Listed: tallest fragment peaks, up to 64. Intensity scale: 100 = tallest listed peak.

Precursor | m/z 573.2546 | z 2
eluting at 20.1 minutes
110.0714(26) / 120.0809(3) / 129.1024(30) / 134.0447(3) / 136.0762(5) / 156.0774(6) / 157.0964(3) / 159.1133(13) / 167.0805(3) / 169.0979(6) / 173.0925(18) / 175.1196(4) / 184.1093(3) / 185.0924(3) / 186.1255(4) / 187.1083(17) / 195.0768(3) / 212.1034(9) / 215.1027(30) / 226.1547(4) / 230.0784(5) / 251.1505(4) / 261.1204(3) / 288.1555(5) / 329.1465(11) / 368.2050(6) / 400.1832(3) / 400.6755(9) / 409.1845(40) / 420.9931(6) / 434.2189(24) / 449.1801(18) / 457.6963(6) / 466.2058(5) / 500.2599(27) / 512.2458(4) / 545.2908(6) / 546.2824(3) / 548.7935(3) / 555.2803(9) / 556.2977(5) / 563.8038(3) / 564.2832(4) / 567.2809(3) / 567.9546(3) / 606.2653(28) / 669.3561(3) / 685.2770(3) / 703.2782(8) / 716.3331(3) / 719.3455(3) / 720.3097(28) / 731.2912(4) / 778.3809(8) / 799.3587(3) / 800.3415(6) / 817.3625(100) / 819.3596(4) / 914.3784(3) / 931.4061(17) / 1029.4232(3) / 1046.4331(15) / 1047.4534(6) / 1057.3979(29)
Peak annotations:
434.2189 y4
606.2653 y6
720.3097 y7
817.3625 y8
409.1845 y8++
931.4061 y9
466.2058 y9++
1046.4331 y10
215.1027 b2
329.1465 b3
703.2782 y7-NH3
799.3587 y8-H2O
800.3415 y8-NH3
400.1832 y8-H2O++
400.6755 y8-NH3++
914.3784 y9-NH3
457.6963 y9-NH3++
187.1083 a2
184.1093 int NP-CO
212.1034 int NP
230.0784 int DN
Proposed peptide: VDNPNGDGRCV (99%)
Molecular formula: C44H72N16O18S | Mass error: +1.3 ppm | Bonds covered: 6 of 10 | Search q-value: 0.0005 | Protein: Egl nine homolog 1 (EGLN1, Q9GZT9) | Taxon: Homo sapiens | Precursor neutral mass: 1144.495 Da

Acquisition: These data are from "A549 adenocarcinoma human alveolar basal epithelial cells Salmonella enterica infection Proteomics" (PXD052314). Species in the dataset: Escherichia coli and Homo sapiens. Recorded for this sample: strain: A549; material: cells. No protease was used to prepare these peptides. The instrument was Orbitrap Exploris 480, and the fragmentation method was HCD.